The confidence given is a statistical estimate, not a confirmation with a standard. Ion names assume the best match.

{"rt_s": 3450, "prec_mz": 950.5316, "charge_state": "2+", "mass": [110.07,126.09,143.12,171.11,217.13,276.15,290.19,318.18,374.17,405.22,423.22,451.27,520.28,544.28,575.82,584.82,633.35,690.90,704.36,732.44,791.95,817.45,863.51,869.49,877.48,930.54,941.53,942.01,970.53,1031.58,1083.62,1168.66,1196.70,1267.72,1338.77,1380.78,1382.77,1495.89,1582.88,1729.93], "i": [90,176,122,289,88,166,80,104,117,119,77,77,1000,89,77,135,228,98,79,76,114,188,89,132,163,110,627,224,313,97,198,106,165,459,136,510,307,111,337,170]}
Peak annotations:
Imm-H: 110.07
a(1): 143.12
b(1): 171.11
y(2): 276.15
a(2): 290.19
b(2): 318.18
int PFE: 374.17
b(3): 405.22
y(3): 423.22
int ITHV: 451.27
y(4): 520.28
b(10)-18(2+): 575.82
b(10)(2+): 584.82
y(5): 633.35
b(12)(2+): 690.90
b(6): 704.36
y(6): 732.44
y(14)(2+): 791.95
b(7): 817.45
y(7): 869.49
b(15)(2+): 877.48
b(8): 930.54
precursor-18(2+): 941.53
precursor-17(2+): 942.01
y(8): 970.53
b(9): 1031.58
y(9): 1083.62
b(10): 1168.66
y(10): 1196.70
b(11): 1267.72
b(12): 1380.78
y(12): 1382.77
y(14): 1582.88
y(15): 1729.93
Rank 1: [+42.0106]-KFSLDALITHVLPFEK [secure, 99%]
Precursor mass error: -1.0 ppm
Bonds covered: 14 of 15
Order not fixed by the main ion series: D5-A6

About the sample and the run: Organism(s): Homo sapiens. The digesting enzyme was trypsin. Note that fragmentation was by HCD.